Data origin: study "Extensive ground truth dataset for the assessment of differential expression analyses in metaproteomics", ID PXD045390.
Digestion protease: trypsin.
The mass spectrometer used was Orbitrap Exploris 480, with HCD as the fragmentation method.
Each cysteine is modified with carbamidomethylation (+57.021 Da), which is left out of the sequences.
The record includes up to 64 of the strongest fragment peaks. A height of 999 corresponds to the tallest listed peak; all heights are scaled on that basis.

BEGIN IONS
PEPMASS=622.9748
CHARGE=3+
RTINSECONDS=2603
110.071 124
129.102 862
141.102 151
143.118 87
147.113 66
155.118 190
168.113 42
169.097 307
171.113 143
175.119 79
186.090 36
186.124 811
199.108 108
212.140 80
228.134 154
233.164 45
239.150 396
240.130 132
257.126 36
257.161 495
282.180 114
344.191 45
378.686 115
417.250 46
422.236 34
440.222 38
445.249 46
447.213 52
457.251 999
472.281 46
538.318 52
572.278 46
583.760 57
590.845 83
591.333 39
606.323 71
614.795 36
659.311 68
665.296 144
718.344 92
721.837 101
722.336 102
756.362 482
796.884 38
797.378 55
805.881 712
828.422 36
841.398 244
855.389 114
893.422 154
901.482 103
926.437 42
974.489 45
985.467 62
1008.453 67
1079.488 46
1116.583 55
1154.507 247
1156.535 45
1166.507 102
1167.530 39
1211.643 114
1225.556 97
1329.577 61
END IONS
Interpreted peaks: 175.12 [y1] | 457.25 [y4] | 572.28 [y5] | 659.31 [y6] | 756.36 [y7] | 378.69 [y7 2+] | 893.42 [y8] | 447.21 [y8 2+] | 1008.45 [y9] | 1079.49 [y10] | 1166.51 [y11] | 583.76 [y11 2+] | 1329.58 [y12] | 665.30 [y12 2+] | 721.84 [y13 2+] | 805.88 [y15 2+] | 841.40 [y16 2+] | 186.12 [b2] | 257.16 [b3] | 974.49 [b10] | 440.22 [y4-NH3] | 796.88 [y15-H2O 2+] | 168.11 [b2-H2O] | 169.10 [b2-NH3] | 239.15 [b3-H2O] | 240.13 [b3-NH3] | 282.18 [internal PAL] | 110.07 [imm(H)] | 722.34 [y13 2+ M+1]
Peptide: GKAPALYSADHPSDPANR (confidence 0.50); GKAPAIYSADHPSDPANR (confidence 0.50)
The sequence fits with Ile and with Leu.
Precursor neutral mass: 1865.903 Da